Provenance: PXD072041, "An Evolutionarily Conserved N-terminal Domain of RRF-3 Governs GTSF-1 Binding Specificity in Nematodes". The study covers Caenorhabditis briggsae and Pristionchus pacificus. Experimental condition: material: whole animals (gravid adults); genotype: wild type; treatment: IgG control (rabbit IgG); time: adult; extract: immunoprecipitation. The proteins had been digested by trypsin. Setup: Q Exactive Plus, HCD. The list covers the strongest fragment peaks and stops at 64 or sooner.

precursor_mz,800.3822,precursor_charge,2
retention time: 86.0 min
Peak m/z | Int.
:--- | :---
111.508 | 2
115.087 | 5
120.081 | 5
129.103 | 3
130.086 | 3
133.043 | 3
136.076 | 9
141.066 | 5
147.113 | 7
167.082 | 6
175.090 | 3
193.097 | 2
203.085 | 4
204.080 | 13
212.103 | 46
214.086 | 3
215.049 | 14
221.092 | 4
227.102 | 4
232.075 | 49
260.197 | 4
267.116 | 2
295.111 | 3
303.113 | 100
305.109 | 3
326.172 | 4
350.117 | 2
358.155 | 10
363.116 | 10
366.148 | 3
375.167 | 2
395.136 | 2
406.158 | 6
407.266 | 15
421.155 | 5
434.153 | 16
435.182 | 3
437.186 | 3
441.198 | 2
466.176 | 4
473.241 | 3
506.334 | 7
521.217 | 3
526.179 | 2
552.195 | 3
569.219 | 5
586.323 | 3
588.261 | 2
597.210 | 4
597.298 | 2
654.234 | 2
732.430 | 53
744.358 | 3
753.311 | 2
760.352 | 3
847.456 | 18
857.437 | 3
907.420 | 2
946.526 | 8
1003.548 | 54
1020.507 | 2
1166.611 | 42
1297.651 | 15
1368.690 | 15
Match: AC[Carbamidomethyl]AMYGVDPEVFLK (confidence 99%)
Error: +1.6 ppm
Share of listed intensity explained: 78%
Backbone bonds with an ion: 11 of 13
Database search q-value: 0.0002
Precursor neutral mass: 1598.750 Da
Residues whose order the peaks leave open: A1-C2, P9-E10
Peak labels: b3 (303.113) | y9 (1003.548) | y6 (732.430) | b2 (232.075) | y10 (1166.611) | y7 (847.456) | b4 (434.153) | y11 (1297.651) | y12 (1368.690) | y3 (407.266) | a2 (204.080) | C[Carbamidomethyl]AM internal (363.116) | immonium Y (136.076) | y8 (946.526) | y1 (147.113) | y4 (506.334) | a4 (406.158) | immonium F (120.081) | y2 (260.197) | PEV internal (326.172) | PE internal (227.102) | YG internal (221.092) | AM internal (203.085) | AMY internal (366.148) | y1-H2O (129.103) | immonium C(cam) (133.043) | y1-NH3 (130.086) | PEVFL internal (586.323) | MY internal (295.111) | AM-CO internal (175.090) | PEVF internal (473.241) | MY-CO internal (267.116) | YG-CO internal (193.097) | VDPE internal (441.198) | C[Carbamidomethyl]AMY internal (526.179) | b7 (753.311) | b6 (654.234)